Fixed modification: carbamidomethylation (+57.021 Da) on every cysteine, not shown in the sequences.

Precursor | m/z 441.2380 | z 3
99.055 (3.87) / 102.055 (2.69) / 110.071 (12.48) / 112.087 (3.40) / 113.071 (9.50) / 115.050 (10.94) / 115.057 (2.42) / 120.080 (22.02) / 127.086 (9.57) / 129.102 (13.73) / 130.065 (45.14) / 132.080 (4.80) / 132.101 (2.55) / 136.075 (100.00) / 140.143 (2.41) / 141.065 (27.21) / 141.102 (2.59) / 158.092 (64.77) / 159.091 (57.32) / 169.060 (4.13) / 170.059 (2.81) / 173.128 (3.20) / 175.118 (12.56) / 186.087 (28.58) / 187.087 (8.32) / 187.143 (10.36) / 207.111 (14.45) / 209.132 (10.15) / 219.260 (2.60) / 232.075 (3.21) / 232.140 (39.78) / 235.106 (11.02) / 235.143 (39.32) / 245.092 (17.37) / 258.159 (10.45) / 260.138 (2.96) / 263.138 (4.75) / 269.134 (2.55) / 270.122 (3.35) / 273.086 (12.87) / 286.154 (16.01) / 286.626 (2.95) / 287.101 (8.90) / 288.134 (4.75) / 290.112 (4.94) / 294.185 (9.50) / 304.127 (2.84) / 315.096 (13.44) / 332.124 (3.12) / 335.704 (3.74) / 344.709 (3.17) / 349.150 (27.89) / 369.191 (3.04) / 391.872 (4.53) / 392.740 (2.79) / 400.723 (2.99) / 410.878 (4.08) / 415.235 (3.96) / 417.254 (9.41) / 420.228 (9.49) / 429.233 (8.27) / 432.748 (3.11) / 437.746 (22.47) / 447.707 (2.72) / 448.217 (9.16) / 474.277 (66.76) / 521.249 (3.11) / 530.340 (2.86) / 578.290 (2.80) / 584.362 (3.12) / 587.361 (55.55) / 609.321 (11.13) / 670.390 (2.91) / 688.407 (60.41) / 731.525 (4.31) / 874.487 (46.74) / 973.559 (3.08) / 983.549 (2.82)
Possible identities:
1. NAYVWTLK[+114.0429]GR - 0.99
Modified residues: a diglycine remnant of ubiquitin on K8; Mass error: -1.3 ppm; Explained intensity: 67%; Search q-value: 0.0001; Residues whose order the peaks leave open: N1-A2
Labelled peaks: immonium R-NH3 112.087; immonium Y 136.075; a2 158.092; immonium W 159.091; b2-NH3 169.060; y1 175.118; b2 186.087; int(AY-CO) 207.111; y2 232.140; int(AY) 235.106; int(YV-CO) 235.143; int(VW-CO) 258.159; int(WT-CO) 260.138; int(YV) 263.138; int(WT-H2O) 270.122; int(VW) 286.154; int(WT) 288.134; y4²⁺ 294.185; b3-NH3 332.124; y5-H2O²⁺ 335.704; y5²⁺ 344.709; b3 349.150; y6-NH3²⁺ 429.233; y6²⁺ 437.746; b4 448.217; y3 474.277; y4 587.361; y5 688.407; y6 874.487; y7 973.559

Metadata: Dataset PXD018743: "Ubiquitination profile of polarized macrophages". Species: Mus musculus. Sample conditions: material: macrophages; treatment: lipopolysaccharide; extract: K-ε-GG ubiquitin remnant peptide enrichment. Digestion: trypsin. Fragmentation by HCD; spectra measured on Q Exactive.